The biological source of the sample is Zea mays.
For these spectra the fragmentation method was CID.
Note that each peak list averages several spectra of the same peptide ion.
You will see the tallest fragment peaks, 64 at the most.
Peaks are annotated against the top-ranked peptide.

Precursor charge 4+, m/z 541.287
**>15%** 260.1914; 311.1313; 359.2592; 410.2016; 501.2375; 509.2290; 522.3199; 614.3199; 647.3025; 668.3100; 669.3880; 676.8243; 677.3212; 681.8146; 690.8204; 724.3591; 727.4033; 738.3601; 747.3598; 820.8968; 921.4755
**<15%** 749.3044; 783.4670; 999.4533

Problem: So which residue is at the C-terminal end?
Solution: Lysine, i.e. K.

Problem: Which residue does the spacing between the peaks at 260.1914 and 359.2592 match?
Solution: Difference 99.0678, in line with valine (V) (residue mass 99.0684).

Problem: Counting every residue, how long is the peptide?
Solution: Number of residues: 19.

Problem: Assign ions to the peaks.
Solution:
y2	260.1914
y3	359.2592
y4	522.3199
y5	669.3880
b4	501.2375
b5	614.3199
b6	727.4033
b8	921.4755
b12^2+	647.3025
b13^2+	690.8204
b14^2+	747.3598
b15^2+	820.8968
b13-H2O^2+	681.8146
b14-H2O^2+	738.3601
internal FY	311.1313
internal FYV	410.2016

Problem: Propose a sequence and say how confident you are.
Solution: YISHLIGHEGEGSLFYVLK
Confidence in the match: 99%
Runners-up: n/a

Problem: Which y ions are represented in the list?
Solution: y2, y3, y4 and y5.

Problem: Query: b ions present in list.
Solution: b4, b5, b6, b8, b12, b13, b14 and b15.